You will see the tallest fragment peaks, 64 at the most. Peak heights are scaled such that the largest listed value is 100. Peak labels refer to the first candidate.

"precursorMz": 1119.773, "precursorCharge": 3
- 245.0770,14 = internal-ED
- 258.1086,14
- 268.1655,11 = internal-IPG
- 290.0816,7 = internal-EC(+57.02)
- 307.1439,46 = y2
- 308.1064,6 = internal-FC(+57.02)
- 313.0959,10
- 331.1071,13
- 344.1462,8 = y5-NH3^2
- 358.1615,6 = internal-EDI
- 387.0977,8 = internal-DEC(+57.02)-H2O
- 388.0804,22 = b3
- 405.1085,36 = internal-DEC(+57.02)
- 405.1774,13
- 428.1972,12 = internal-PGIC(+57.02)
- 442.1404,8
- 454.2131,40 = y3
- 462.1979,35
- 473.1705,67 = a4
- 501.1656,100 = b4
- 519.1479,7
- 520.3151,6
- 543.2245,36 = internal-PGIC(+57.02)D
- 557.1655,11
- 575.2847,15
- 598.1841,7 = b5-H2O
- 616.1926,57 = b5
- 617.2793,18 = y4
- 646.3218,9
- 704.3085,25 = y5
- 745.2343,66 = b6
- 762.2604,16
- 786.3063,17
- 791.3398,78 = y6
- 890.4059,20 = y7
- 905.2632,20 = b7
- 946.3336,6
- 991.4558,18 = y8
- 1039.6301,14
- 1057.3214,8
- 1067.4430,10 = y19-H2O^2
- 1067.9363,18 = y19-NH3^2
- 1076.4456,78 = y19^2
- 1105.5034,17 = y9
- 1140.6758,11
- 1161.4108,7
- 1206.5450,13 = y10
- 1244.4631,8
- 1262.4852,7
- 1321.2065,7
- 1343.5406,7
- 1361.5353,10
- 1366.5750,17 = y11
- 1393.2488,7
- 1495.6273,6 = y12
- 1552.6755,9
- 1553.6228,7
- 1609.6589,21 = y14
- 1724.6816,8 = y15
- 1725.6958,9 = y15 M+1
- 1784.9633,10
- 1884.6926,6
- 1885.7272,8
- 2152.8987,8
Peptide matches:
1. C(+39.99)EDIDEC(+57.02)STIPGIC(+57.02)DGGEC(+57.02)TNTVSSYFC(+57.02)K 0.70
2. anything else 0.30

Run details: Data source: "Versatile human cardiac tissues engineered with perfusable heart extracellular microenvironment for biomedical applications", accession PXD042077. The sample is from Sus scrofa domesticus. Recorded for this sample: material: decellularized heart extracellular matrix hydrogel. Protein cleavage by trypsin. Data were collected with HCD fragmentation on Q Exactive HF.